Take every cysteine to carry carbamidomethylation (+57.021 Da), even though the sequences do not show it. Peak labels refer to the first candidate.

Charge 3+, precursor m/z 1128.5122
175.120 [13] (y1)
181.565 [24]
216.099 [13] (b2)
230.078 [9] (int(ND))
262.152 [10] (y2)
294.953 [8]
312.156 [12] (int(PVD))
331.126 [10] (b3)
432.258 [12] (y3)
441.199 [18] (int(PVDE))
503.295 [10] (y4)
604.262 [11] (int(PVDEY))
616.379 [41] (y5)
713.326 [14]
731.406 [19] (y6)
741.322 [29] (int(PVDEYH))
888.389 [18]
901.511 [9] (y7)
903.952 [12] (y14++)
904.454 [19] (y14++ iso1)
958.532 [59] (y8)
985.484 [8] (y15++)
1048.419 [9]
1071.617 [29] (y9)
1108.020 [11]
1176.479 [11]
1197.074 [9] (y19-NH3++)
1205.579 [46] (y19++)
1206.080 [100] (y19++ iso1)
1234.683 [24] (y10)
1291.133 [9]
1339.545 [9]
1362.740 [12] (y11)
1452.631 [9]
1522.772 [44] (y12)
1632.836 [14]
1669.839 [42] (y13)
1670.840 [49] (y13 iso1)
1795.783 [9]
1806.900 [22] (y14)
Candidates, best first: {"TNDDNDEGIPVDEYHFCQYLGK[Acetyl]DLAK[Acetyl]SR": "fairly confident, 90%"}
Elemental formula: C145H215N39O53S
Calculated monoisotopic mass: 3382.5048 Da
Mass error: +2.9 ppm
Share of listed intensity explained: 83%
Backbone bonds with an ion: 18 of 27
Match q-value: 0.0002
Protein match: Glucan 1,3-beta-glucosidase I/II (EXG1, P23776)
Protein's organism: Saccharomyces cerevisiae
Precursor neutral mass: 3382.515 Da

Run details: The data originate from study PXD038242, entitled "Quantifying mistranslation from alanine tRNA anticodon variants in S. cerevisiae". Source species: Saccharomyces cerevisiae. Conditions of this sample: material: cells; medium: medium lacking leucine and uracil. Cleaved with trypsin. Peptides were fragmented with HCD and the spectra were recorded on Orbitrap Eclipse.